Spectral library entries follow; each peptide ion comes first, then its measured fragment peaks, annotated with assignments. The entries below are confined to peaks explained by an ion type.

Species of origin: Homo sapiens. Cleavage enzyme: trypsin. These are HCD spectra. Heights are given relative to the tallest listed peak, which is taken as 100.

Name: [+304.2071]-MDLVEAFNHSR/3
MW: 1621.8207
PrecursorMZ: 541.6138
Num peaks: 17
110.071 35 H immonium
120.081 57 F immonium
175.119 17 y1
262.151 10 y2
305.215 12 tag ion
399.208 12 y3
436.256 10 b1
496.224 5 y4-NH3
513.251 15 y4
551.281 100 b2
636.368 12 a3
660.320 19 y5
664.366 62 b3
731.355 21 y6
763.433 13 b4
842.385 8 y7-H2O
860.396 23 y7
Certainty: 99%